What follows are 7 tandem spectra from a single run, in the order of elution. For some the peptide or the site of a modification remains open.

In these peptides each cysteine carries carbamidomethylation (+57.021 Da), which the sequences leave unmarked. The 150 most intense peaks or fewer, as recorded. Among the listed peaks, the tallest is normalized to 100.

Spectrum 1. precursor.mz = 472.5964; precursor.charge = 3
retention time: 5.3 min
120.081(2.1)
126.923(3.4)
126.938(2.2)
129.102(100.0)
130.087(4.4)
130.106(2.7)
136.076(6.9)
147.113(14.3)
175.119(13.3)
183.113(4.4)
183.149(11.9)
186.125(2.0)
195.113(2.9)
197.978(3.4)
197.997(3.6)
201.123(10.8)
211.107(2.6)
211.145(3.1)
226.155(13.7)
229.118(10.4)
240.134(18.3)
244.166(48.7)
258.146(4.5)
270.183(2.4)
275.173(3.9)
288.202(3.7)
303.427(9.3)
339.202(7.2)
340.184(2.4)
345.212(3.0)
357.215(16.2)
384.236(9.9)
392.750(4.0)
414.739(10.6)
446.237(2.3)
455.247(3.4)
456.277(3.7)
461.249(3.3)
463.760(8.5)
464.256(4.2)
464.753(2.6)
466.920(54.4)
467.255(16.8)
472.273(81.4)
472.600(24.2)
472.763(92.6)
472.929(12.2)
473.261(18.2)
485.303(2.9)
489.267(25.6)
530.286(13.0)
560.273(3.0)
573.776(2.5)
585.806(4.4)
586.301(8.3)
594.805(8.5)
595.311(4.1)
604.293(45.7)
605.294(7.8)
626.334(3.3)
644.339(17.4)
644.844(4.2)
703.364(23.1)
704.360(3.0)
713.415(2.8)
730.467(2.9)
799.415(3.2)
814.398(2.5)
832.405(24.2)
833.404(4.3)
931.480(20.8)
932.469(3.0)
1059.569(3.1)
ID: KVEKVEVDGSTPK
Reliability: favoured
Annotated peaks:
129.102  y1-H2O
130.087  y1-NH3
130.106  y1-H2O isotope
147.113  y1
201.123  internal VE-CO
211.107  internal VE-H2O
211.145  b2-NH3
226.155  y2-H2O
229.118  internal VE
240.134  internal EK-H2O
244.166  y2
258.146  internal EK
339.202  b3-H2O
340.184  b3-NH3
345.212  y3
357.215  b3
455.247  b8-H2O^2
466.920  parent-NH3^3
467.255  parent-NH3^3 isotope
472.600  parent^3
472.929  parent^3 isotope
473.261  parent^3 2nd isotope
485.303  b4
489.267  y5
530.286  y10^2
585.806  y11-H2O^2
586.301  y11-NH3^2
594.805  y11^2
595.311  y11^2 isotope
604.293  y6
605.294  y6 isotope
626.334  b12-H2O^2
644.339  y12^2
644.844  y12^2 isotope
703.364  y7
713.415  b6
814.398  y8-H2O
832.405  y8
833.404  y8 isotope
931.480  y9
1059.569  y10

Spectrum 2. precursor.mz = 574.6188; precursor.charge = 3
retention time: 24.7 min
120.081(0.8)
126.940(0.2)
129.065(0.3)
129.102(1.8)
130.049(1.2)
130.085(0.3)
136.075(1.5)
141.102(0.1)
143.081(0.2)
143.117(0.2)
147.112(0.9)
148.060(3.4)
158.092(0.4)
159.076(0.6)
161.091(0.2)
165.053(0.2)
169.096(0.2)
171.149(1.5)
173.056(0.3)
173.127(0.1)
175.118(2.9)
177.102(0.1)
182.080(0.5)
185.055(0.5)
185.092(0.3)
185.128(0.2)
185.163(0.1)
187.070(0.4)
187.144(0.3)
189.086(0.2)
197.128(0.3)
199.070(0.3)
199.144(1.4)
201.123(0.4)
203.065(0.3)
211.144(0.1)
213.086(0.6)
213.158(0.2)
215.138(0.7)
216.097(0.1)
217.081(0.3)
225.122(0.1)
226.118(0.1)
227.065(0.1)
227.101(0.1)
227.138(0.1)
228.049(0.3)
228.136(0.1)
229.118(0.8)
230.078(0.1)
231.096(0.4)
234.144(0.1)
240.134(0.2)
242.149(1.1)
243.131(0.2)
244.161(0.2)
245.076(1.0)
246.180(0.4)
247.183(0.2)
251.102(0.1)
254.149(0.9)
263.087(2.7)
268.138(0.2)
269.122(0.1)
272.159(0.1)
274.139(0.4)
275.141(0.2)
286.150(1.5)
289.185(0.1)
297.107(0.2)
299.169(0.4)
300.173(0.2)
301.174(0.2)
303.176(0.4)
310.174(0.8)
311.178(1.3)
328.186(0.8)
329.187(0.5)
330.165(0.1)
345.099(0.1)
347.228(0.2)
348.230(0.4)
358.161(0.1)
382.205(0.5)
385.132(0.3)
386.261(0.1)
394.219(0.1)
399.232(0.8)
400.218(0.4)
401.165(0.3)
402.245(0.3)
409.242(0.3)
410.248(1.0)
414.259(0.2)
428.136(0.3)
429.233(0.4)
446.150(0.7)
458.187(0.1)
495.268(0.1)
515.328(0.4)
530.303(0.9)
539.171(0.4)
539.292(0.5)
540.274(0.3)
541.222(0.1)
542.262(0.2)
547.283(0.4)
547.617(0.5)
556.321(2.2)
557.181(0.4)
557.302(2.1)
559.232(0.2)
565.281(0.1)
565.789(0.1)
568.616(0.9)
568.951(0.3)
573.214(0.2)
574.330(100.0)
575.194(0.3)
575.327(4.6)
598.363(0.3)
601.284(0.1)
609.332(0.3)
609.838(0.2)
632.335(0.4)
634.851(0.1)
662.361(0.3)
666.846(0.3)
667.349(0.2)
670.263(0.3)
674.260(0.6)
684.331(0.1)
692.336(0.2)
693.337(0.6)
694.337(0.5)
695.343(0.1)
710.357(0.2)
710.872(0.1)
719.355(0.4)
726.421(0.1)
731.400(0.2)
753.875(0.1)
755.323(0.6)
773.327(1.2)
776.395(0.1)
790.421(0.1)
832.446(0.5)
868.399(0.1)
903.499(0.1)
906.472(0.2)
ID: QSSSN(deam)GKEIQM(ox)LVQR
Reliability: favoured
Annotated peaks:
158.092  y1-NH3
175.118  y1
199.070  b2-NH3
216.097  b2
286.150  y2-NH3
303.176  y2
401.165  b8-H2O^2
402.245  y3
515.328  y4
568.616  parent-H2O^3
568.951  parent-H2O^3 isotope
598.363  y5-CH4SO
609.332  y10^2
609.838  y10^2 isotope
634.851  y11-CH4SO^2
662.361  y5
666.846  y11^2
667.349  y11^2 isotope
710.357  y12^2
726.421  y6-CH4SO
753.875  y13^2
790.421  y6
903.499  y7

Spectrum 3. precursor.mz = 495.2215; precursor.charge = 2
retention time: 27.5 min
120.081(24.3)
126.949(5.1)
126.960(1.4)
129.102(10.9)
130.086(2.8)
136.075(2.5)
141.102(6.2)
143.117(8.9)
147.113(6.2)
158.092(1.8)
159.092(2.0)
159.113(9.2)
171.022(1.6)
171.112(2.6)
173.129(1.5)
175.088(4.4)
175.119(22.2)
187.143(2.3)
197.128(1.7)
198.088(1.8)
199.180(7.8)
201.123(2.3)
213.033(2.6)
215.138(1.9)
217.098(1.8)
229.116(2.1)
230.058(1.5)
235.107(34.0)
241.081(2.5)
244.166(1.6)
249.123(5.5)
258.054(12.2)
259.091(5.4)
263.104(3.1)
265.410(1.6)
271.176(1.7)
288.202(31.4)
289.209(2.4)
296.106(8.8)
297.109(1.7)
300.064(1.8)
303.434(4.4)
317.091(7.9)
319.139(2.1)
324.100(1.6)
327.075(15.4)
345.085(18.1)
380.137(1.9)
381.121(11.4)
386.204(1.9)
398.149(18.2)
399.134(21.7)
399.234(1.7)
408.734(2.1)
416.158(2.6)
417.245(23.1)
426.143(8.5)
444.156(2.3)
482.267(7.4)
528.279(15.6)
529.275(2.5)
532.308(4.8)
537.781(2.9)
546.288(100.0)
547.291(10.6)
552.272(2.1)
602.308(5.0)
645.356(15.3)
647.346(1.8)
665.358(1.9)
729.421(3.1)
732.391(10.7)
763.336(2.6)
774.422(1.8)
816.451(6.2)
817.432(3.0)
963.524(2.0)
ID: CN(-nh3)SVEEIR
Reliability: probable
Modified residues: ammonia loss on N2
Molecular formula: C39H64N12O16S
Residues whose order the peaks leave open: C1-N2
Annotated peaks:
158.092  y1-NH3
175.119  y1
201.123  internal VE-CO
229.116  internal VE
230.058  a2
241.081  internal EE-H2O
258.054  b2
259.091  internal EE
271.176  y2-NH3
288.202  y2
289.209  y2 isotope
317.091  a3
327.075  b3-H2O
345.085  b3
399.234  y3-H2O
416.158  a4
417.245  y3
426.143  b4-H2O
444.156  b4
528.279  y4-H2O
546.288  y4
547.291  y4 isotope
645.356  y5
732.391  y6

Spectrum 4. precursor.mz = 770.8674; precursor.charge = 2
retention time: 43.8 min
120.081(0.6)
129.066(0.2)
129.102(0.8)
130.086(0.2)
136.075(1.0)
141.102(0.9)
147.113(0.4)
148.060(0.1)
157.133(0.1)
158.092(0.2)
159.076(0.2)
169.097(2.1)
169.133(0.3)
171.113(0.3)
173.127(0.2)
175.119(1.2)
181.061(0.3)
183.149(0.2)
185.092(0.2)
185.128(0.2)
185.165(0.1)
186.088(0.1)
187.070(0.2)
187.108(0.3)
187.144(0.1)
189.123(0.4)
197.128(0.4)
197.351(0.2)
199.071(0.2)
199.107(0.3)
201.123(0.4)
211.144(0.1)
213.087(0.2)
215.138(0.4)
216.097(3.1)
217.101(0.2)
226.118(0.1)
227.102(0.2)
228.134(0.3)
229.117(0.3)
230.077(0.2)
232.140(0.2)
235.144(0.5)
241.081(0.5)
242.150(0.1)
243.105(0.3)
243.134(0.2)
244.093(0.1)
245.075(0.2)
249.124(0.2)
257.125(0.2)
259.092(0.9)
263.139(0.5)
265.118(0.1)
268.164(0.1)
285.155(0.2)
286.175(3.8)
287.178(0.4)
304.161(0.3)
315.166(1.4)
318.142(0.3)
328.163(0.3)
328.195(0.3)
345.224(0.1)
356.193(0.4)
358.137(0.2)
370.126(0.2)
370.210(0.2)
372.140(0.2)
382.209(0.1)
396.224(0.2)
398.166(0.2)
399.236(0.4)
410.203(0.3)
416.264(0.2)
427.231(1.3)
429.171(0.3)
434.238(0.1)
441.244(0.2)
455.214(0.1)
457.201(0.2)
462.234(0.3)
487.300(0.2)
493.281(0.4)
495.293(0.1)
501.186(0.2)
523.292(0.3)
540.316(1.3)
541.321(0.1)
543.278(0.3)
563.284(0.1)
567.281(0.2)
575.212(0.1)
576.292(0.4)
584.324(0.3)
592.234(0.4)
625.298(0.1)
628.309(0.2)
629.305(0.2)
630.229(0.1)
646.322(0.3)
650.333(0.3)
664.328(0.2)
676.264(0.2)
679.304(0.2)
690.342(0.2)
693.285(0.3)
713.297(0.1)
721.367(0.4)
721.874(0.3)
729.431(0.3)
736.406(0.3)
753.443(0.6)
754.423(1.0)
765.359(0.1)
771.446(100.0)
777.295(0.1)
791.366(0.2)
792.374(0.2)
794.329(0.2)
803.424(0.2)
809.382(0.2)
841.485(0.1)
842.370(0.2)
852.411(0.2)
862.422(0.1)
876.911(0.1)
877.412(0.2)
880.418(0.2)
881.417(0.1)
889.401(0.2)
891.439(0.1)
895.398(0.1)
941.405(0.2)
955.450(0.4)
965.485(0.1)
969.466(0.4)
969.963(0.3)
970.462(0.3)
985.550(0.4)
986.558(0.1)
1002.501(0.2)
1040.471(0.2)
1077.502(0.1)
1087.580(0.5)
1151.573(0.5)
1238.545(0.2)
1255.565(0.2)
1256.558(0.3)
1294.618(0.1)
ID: SQVFTTYADNQPAV
Reliability: probable
Modified residues: none
Molecular formula: C68H101N17O24
Specificity: one end was not made by the enzyme
Residues whose order the peaks leave open: S1-Q2, Y7-Q11, A13-V14
Annotated peaks:
120.081  imm F
136.075  imm Y
171.113  y2-H2O
189.123  y2
199.071  b2-NH3
216.097  b2
217.101  b2 isotope
268.164  y3-H2O
286.175  y3
287.178  y3 isotope
315.166  b3
358.137  internal DNQ
396.224  y4-H2O
429.171  internal ADNQ
434.238  a4
462.234  b4
563.284  b5
625.298  y6-H2O
646.322  b6-H2O
664.328  b6
809.382  b7-H2O
880.418  b8-H2O
881.417  b8-H2O isotope
1255.565  b11
1256.558  b11 isotope

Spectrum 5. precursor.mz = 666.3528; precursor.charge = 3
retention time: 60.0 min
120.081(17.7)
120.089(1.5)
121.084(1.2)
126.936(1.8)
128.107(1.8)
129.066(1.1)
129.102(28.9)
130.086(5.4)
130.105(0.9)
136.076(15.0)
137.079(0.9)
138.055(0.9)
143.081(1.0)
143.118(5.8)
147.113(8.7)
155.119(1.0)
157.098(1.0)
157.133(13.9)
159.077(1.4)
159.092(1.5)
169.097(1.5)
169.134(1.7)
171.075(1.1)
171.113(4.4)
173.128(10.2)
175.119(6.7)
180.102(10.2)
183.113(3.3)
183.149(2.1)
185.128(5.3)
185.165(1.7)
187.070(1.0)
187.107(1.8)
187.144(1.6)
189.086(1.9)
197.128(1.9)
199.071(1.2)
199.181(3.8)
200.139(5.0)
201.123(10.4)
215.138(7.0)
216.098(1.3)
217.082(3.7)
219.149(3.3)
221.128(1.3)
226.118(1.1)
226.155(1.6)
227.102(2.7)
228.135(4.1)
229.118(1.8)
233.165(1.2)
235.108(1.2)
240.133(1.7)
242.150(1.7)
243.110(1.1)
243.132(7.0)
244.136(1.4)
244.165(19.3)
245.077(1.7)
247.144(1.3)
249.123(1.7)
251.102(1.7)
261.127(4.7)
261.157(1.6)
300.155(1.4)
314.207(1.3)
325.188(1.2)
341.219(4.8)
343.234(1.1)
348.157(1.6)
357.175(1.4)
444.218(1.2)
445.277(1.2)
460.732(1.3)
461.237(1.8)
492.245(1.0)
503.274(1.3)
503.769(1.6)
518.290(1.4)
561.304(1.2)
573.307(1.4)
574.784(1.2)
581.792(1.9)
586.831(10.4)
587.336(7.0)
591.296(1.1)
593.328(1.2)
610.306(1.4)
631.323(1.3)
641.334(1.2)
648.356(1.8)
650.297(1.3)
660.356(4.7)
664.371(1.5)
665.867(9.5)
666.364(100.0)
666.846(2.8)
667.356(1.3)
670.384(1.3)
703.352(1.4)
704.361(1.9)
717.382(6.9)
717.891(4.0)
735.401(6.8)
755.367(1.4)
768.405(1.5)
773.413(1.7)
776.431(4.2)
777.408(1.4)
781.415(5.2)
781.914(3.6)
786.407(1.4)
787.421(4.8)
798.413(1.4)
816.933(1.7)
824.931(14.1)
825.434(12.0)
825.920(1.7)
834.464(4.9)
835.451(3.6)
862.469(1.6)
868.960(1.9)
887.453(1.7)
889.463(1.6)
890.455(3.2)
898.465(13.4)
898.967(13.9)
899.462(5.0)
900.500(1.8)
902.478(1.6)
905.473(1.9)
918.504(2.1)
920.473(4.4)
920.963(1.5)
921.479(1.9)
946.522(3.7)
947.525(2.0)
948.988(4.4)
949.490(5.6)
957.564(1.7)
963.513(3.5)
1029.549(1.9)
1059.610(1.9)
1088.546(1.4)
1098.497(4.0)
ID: VTFSQNFPGRPSVFVSAR selected as M+1
Reliability: secure
Modified residues: none
Molecular formula: C91H138N26O25
Residues whose order the peaks leave open: N6-F7, P8-R10, P11-A17
Annotated peaks:
120.081  imm F
121.084  imm F isotope
173.128  a2
175.119  y1
183.113  b2-H2O
201.123  b2
586.831  y11^2
587.336  y11^2 isotope
717.382  y13^2
781.415  y14^2
781.914  y14^2 isotope
824.931  y15^2
825.434  y15^2 isotope
862.469  y8
889.463  y16-H2O^2
898.465  y16^2
898.967  y16^2 isotope
899.462  y16^2 2nd isotope
948.988  y17^2
949.490  y17^2 isotope

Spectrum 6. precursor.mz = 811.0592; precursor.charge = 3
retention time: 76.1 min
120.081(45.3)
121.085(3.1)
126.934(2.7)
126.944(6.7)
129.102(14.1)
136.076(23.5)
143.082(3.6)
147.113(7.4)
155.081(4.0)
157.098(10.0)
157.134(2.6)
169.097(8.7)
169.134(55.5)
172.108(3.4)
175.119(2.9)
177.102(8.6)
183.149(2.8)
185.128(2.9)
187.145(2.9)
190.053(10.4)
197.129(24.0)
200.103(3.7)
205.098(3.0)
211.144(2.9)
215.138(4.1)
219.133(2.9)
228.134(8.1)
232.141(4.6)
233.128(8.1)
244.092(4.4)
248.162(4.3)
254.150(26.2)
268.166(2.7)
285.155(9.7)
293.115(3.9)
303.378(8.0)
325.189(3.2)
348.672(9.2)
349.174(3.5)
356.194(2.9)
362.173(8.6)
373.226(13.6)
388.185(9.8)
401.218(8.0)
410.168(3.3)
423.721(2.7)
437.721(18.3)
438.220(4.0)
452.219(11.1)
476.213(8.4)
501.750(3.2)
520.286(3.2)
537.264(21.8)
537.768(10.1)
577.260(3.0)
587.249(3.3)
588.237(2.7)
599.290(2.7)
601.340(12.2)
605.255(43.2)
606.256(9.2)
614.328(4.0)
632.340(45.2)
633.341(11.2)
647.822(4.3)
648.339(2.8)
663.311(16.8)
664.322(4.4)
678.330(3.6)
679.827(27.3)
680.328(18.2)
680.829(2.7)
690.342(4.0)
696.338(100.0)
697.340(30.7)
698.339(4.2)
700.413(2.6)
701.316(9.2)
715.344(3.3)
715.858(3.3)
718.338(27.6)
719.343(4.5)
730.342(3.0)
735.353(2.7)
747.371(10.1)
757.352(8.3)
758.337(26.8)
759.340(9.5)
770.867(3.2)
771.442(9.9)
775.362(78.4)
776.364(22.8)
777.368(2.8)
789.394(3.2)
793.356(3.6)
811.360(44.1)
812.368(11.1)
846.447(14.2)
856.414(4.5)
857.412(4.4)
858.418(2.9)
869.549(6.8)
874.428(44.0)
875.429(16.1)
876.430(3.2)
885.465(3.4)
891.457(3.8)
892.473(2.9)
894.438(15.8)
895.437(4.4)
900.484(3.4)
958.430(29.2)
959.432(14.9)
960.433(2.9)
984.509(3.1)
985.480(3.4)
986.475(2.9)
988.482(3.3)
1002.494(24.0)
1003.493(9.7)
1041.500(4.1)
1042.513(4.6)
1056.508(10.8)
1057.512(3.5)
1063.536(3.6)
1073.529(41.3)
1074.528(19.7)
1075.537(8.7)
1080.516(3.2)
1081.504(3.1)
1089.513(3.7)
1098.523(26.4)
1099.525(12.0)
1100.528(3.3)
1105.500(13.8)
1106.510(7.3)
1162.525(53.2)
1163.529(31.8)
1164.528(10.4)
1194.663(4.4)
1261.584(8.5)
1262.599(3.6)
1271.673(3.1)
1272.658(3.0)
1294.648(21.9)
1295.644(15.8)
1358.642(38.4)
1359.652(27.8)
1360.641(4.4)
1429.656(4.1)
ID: unassigned

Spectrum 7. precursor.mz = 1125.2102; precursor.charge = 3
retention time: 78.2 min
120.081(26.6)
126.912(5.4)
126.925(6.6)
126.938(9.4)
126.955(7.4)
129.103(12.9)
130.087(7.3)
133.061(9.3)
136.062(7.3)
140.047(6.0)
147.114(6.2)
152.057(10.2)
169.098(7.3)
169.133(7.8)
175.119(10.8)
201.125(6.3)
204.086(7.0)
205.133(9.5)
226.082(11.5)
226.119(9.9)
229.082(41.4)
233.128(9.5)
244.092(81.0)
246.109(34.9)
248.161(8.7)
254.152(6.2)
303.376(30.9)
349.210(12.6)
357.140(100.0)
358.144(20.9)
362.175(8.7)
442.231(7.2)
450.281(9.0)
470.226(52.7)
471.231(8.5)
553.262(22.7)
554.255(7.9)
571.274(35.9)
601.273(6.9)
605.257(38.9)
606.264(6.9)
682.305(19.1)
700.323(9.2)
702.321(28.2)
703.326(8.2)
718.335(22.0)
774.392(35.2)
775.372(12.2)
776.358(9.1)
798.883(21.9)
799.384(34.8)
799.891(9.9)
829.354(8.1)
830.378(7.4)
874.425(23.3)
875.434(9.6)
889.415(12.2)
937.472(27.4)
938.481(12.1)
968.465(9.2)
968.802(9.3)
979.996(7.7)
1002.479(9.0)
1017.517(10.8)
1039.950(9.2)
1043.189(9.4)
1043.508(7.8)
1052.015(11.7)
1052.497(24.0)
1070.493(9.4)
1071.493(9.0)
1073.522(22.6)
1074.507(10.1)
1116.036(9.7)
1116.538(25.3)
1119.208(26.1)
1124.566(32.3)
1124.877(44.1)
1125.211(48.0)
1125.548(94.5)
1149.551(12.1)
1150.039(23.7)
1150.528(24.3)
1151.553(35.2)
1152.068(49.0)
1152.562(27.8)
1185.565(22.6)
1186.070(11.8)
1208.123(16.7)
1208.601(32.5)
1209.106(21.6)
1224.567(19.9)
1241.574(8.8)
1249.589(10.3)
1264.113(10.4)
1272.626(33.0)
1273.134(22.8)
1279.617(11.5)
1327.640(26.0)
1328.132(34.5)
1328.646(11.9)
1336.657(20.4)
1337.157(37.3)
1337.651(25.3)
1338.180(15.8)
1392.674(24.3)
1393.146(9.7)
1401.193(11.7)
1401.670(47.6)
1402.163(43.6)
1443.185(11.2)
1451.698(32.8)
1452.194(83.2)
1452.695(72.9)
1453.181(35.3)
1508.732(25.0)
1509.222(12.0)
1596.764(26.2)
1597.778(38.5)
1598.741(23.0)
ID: AFEEELGVQAPVGFWDPVGYTRDGDLETFK selected as M+1
Reliability: favoured
Annotated peaks:
120.081  imm F
129.103  y1-H2O
130.087  y1-NH3
147.114  y1
776.358  b7
799.384  y14^2
799.891  y14^2 isotope
1052.015  y18^2
1074.507  b10
1119.208  parent-NH3^3
1150.039  y20^2
1185.565  y21^2
1186.070  y21^2 isotope
1249.589  y22^2
1327.640  b13
1328.646  b13 isotope
1401.670  y12
1597.778  y14

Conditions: Protein digestion was performed with trypsin. Fragment ions were generated by HCD.